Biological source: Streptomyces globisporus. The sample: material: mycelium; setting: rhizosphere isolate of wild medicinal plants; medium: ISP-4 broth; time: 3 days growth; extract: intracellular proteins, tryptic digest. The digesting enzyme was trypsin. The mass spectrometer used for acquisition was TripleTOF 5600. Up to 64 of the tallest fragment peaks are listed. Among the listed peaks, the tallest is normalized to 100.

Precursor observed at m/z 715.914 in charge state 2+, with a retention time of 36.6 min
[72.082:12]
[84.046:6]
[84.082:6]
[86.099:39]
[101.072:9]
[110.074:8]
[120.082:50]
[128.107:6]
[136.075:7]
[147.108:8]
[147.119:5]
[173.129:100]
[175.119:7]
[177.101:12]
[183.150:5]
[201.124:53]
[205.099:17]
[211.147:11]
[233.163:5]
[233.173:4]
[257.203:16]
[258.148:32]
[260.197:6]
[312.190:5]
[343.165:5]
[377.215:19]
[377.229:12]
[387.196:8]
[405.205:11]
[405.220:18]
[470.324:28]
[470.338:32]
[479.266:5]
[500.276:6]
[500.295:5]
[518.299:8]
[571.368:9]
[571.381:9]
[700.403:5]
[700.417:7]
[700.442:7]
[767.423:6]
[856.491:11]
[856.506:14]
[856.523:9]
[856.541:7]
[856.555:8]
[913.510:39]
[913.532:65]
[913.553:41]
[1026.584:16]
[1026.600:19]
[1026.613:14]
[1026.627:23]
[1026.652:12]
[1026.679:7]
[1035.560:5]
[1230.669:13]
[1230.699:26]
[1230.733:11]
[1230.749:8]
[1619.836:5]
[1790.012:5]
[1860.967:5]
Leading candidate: TVGFIGGVETPLIK (confident)
PTMs: none | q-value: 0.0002 | Measured neutral mass: 1429.813 Da | Stretches of unproven order: T1-V2, G7-V8, P11-L12, I13-K14
Peak identities: imm(V) = 72.08 | imm(K-NH3) = 84.08 | imm(L/I) = 86.10 | imm(F) = 120.08 | a2 = 173.13 | internal GF-CO = 177.10 | b2 = 201.12 | internal GF = 205.10 | b3 = 258.15 | y2 = 260.20 | internal TPL = 312.19 | b4-H2O = 387.20 | b4 = 405.22 | y4 = 470.34 | b5-H2O = 500.30 | b5 = 518.30 | y5 = 571.38 | y6 = 700.42 | y8 = 856.51 | y9 = 913.53 | y10 = 1026.61 | y12 = 1230.70